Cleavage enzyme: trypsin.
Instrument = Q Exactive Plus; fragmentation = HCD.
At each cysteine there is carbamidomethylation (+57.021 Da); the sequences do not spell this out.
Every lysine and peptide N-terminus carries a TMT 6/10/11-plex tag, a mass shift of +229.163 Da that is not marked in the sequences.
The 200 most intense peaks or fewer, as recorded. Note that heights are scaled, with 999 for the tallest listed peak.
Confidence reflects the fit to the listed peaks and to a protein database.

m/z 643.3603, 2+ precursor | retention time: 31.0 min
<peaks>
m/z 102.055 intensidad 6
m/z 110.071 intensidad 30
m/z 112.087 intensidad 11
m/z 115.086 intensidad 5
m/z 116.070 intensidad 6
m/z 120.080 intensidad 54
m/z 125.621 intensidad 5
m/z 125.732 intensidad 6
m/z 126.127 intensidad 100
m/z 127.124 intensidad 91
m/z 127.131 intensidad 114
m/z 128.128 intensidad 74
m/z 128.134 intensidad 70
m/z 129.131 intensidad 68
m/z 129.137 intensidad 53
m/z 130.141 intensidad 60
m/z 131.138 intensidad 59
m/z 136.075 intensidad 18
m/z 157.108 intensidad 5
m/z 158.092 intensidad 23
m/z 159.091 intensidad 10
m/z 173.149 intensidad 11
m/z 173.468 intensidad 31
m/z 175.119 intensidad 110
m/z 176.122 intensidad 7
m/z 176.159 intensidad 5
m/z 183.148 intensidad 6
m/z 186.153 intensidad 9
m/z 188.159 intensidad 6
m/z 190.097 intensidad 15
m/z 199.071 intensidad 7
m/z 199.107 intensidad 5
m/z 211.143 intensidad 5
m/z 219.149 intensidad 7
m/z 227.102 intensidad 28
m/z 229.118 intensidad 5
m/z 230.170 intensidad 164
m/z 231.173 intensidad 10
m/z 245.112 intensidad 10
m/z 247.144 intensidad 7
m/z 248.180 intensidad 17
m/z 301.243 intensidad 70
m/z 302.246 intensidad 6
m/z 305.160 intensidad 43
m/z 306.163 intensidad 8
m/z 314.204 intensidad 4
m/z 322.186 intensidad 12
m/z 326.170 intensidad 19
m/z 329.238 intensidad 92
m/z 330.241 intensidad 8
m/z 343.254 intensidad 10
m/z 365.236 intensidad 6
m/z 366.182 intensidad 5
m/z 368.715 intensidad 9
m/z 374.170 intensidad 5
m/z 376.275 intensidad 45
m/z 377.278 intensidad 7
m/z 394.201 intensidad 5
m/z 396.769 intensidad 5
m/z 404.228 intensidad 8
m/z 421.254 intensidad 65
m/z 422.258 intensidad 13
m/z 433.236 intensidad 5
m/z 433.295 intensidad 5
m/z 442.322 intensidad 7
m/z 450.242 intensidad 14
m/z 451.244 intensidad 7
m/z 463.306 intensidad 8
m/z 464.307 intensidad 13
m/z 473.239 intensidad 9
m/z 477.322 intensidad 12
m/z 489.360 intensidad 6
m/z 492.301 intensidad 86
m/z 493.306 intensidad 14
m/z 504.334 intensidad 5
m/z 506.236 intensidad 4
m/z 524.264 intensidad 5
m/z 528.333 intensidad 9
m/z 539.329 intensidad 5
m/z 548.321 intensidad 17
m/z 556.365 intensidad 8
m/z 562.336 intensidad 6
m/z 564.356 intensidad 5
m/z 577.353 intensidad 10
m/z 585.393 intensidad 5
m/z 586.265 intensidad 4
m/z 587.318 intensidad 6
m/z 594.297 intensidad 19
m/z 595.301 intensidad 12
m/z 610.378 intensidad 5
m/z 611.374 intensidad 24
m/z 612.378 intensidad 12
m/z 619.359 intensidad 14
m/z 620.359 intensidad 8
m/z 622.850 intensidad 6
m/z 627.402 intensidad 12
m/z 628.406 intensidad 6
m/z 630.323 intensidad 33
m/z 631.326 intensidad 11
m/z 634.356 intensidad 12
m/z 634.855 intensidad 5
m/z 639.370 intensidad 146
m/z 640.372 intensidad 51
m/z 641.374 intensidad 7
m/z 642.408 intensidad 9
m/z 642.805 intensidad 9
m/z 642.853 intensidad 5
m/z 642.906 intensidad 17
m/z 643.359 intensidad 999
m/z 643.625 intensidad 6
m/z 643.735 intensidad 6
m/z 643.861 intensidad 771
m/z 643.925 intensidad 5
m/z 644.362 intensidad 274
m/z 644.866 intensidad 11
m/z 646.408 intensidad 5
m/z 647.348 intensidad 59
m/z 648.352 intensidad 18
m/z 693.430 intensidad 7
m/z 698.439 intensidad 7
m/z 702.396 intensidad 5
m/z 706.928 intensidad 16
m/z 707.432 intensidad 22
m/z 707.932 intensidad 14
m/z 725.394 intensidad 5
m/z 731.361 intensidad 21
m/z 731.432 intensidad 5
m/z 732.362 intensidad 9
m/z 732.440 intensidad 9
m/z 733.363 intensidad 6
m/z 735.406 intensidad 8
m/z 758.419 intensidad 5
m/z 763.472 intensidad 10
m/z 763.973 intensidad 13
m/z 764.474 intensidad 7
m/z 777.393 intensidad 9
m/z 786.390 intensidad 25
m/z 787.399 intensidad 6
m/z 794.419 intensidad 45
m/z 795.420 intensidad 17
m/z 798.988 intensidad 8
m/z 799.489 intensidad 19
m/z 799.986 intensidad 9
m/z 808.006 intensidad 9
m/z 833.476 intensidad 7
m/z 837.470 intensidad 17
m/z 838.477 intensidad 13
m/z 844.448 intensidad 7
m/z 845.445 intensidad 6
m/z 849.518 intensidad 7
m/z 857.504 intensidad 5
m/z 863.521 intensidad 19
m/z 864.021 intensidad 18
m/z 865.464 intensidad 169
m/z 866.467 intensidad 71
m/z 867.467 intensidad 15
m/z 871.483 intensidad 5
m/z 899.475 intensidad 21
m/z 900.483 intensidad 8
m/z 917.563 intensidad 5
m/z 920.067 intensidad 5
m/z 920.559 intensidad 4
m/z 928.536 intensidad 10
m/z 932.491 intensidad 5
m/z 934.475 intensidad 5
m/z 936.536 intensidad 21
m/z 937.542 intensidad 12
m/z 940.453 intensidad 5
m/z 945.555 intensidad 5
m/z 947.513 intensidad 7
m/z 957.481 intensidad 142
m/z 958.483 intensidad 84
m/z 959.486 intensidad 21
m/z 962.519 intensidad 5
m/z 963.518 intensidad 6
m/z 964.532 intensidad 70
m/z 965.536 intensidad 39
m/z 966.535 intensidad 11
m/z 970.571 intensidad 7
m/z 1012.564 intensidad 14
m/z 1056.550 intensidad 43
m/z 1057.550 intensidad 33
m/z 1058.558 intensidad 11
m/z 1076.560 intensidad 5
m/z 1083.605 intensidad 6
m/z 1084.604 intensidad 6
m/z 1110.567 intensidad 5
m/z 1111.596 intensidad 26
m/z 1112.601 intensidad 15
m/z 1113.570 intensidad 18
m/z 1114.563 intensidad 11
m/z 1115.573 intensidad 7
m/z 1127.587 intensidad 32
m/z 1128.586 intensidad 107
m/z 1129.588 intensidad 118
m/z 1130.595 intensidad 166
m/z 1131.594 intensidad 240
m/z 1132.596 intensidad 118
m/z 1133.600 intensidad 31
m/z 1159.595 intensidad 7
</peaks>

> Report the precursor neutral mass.
1284.706 Da, found by subtracting 1.00728 from the m/z and multiplying the difference by 2.

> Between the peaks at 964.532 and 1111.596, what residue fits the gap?
The separation is 147.064, consistent with phenylalanine (F) at residue mass 147.068.

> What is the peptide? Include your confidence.
1. VYFPEVFR	0.99

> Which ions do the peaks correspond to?
175.119,y1
322.186,y2
421.254,y3
647.348,y5
794.419,y6
957.481,y7
329.238,b1
492.301,b2
639.370,b3
865.464,b5
964.532,b6
1111.596,b7
157.108,y1-H2O
158.092,y1-NH3
305.160,y2-NH3
404.228,y3-NH3
630.323,y5-NH3
777.393,y6-NH3
940.453,y7-NH3
301.243,a1
464.307,a2
611.374,a3
837.470,a5
936.536,a6
1083.605,a7
634.356,parent-H2O^2
643.359,parent^2
199.107,int PE-CO
219.149,int VF-CO
227.102,int PE
229.118,int EV
247.144,int VF
326.170,int PEV
374.170,int FPE
473.239,int FPEV
102.055,immonium E
112.087,immonium R-NH3
120.080,immonium F
136.075,immonium Y
230.170,tag ion
126.127,reporter
127.124,reporter
127.131,reporter
128.128,reporter
128.134,reporter
129.131,reporter
129.137,reporter
130.141,reporter
131.138,reporter
176.122,y1 iso1
231.173,tag ion iso1
302.246,a1 iso1
306.163,y2-NH3 iso1
330.241,b1 iso1
422.258,y3 iso1
493.306,b2 iso1
612.378,a3 iso1
631.326,y5-NH3 iso1
634.855,parent-H2O^2 iso1
640.372,b3 iso1
641.374,b3 iso2
643.861,parent^2 iso1
644.362,parent^2 iso2
644.866,parent^2 iso3
648.352,y5 iso1
795.420,y6 iso1
838.477,a5 iso1
866.467,b5 iso1
867.467,b5 iso2
937.542,a6 iso1
958.483,y7 iso1
959.486,y7 iso2
965.536,b6 iso1
966.535,b6 iso2
1084.604,a7 iso1
1112.601,b7 iso1